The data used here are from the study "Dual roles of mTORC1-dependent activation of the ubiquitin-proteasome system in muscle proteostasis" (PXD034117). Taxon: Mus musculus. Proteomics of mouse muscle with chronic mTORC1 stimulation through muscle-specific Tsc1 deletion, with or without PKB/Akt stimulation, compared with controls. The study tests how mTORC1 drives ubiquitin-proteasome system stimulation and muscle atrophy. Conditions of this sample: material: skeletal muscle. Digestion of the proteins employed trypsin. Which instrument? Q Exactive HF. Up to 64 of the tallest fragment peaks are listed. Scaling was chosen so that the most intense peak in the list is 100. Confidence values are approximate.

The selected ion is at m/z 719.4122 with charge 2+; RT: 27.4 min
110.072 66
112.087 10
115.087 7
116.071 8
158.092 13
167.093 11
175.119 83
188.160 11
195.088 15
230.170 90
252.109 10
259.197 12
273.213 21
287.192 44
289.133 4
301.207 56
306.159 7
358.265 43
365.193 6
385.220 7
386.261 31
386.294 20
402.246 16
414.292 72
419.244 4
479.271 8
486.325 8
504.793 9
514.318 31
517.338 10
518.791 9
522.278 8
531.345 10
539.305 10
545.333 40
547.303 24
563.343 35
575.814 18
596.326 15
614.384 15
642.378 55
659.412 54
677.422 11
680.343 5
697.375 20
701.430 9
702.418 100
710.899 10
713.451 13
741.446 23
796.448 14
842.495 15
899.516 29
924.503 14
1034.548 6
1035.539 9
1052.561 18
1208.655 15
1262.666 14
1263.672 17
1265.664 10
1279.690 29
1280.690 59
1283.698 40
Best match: (tmt)-GVQQVTGHGGLR [99%]
Formula: C58[13C]4H105N20[15N]O18
Calculated mass: 1436.8051 Da
Mass error: +3.3 ppm
From protein: NADH dehydrogenase [ubiquinone] 1 alpha subcomplex subunit 12 (Ndufa12, Q7TMF3)
Residues: 10-21
Protein's organism: Mus musculus
Observed mass: 1436.810 Da
Explained peaks: 230.170 is whole tag; 175.119 is y1; 110.072 is H immonium; 642.378 is b4; 287.192 is b1; 358.265 is a2; 514.318 is b3; 386.261 is b2; 899.516 is b7; 547.303 is b9^2; 741.446 is b5; 697.375 is y7; 575.814 is b10^2; 1052.561 is y10; 402.246 is y4; 195.088 is int(GH); 614.384 is a4; 596.326 is y6; 842.495 is b6; 924.503 is y9; 796.448 is y8; 713.451 is a5; 158.092 is y1-17; 259.197 is a1; 167.093 is int(GH-28); 710.899 is prec-17^2; 252.109 is int(GHG); 539.305 is y5; 112.087 is R-17 immonium; 518.791 is b8^2; 1035.539 is y10-17; 486.325 is a3; 522.278 is y5-17; 385.220 is y4-17; 365.193 is int(HGGL); 1034.548 is y10-18; 680.343 is y7-17